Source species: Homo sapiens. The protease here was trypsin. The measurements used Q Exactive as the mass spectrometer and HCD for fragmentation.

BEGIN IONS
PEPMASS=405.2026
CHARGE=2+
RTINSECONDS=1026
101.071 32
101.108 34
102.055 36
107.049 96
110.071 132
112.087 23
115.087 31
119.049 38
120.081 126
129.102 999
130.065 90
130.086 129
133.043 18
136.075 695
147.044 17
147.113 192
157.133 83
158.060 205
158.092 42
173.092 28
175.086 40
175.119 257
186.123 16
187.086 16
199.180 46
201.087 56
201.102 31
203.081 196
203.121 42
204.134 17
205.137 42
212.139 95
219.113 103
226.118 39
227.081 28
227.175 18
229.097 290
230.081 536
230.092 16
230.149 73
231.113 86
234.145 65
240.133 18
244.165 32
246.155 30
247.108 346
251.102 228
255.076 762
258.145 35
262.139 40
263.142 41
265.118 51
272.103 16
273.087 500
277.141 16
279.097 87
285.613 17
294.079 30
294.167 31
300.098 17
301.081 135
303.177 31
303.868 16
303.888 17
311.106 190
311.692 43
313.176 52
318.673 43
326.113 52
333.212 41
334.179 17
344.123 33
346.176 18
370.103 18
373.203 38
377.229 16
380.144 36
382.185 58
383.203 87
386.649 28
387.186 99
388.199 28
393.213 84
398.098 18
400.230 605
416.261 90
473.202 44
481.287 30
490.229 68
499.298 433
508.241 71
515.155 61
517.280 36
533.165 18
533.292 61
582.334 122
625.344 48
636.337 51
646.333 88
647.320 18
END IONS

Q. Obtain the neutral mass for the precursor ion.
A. Result 808.391 Da; calc: (m/z − 1.00728) × 2.

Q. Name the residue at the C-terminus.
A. That is arginine (R).

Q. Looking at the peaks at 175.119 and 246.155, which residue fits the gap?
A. The gap comes to 71.036. The residue that fits is alanine (A), residue mass 71.037.

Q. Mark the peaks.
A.
- 175.119: y1
- 246.155: y2
- 303.177: y3
- 400.230: y4
- 499.298: y5
- 646.333: y6
- 311.106: b2
- 158.092: y1-NH3
- 383.203: y4-NH3
- 582.334: y6-CH4SO
- 247.108: b2-CH4SO
- 346.176: b3-CH4SO
- 373.203: parent-CH4SO++
- 226.118: int. PGA
- 112.087: imm(R-NH3)
- 136.075: imm(Y)

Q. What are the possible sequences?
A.
#1 YM[+15.9949]VPGAR: almost certain, 99%

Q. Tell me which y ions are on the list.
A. y1, y2, y3, y4, y5 and y6.

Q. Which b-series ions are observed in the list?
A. b2.

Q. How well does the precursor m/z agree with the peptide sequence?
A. Error +0.6 ppm vs. calculated m/z 405.2024.